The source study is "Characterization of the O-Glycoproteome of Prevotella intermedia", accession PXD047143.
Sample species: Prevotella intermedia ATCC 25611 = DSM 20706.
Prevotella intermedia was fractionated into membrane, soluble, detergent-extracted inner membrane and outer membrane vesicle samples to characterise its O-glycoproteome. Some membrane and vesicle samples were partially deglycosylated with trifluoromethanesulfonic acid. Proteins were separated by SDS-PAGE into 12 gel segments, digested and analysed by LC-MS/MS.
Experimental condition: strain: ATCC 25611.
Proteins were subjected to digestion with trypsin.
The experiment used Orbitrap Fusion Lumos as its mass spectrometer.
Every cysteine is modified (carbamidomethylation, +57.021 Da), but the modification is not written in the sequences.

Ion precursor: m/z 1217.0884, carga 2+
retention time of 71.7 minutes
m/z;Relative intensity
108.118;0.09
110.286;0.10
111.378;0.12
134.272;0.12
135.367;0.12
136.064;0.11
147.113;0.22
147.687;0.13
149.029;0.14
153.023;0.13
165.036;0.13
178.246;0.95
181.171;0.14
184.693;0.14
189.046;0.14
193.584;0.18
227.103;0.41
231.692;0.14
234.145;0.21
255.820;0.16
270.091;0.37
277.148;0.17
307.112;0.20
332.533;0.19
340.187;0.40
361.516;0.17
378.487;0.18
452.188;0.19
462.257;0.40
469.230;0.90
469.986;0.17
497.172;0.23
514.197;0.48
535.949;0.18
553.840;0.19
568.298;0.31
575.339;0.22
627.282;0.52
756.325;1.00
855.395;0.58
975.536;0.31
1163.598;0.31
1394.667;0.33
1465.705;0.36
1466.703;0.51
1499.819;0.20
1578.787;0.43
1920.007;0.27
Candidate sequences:
  (+26)-M(ox)NPELEVLACAGMGLTELDLSK (confidence 85%)
  something unlisted (confidence 15%)
Mods: an acetaldehyde adduct on the N-terminus and oxidation on M1
Calculated mass: 2432.1637 Da
Explained intensity: 62%
Cleavages seen: 12 of 21
Residues whose order the peaks leave open: M1-E4, C10-A11, G12-M13, G14-E17, D19-L20
Assigned peaks: 147.113 (y1), 227.103 (int(PE)), 234.145 (y2), 270.091 (b2-H2O), 340.187 (int(PEL)), 462.257 (y4), 469.230 (int(PELE)), 497.172 (b4-NH3), 514.197 (b4), 568.298 (int(PELEV)), 575.339 (y5), 627.282 (b5), 756.325 (b6), 855.395 (b7), 975.536 (y9), 1163.598 (y11), 1394.667 (y13), 1465.705 (y14), 1466.703 (y14 isotope), 1578.787 (y15)